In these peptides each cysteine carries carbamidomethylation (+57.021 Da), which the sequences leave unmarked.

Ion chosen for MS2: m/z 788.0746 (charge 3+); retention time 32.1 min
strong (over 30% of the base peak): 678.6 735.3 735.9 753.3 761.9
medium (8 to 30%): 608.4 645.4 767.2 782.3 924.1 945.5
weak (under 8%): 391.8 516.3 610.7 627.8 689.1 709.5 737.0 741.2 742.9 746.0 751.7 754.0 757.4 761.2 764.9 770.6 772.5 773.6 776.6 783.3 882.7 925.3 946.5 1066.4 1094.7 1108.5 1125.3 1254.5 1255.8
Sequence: LTDIRPTTINEYYHELVER
How sure: almost certain
Modifications: none | Chemical formula: C105H164N28O34 | Monoisotopic mass: 2361.1965 Da | Matched intensity: 26% | Backbone bonds with an ion: 8 of 18 | Protein's organism: Eubacterium limosum | Order not fixed by the main ion series: L1-D3, I4-R5, P6-E11, L16-E18
What each peak is: y16(3+) at 678.6, y5 at 645.4, b15(2+) at 924.1, y7 at 945.5, b11 at 1254.5, y7 iso1 at 946.5, y14(2+) at 882.7, b11(2+) at 627.8, b18(2+) at 1094.7, y8 at 1108.5, y6(2+) at 391.8, y4 at 516.3, b12(2+) at 709.5

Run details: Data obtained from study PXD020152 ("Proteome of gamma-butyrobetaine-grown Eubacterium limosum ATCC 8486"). The biological material was derived from Eubacterium limosum. Recorded for this sample: strain: ATCC 8486; genome: CP019962.1; material: cells; treatment: gamma-butyrobetaine as growth substrate; dose: 50 mM; medium: defined anaerobic low salt medium. Peptides were generated by digestion with trypsin. Instrument for these spectra: Orbitrap Fusion. Fragments were measured at unit resolution, so match them within 0.5 m/z.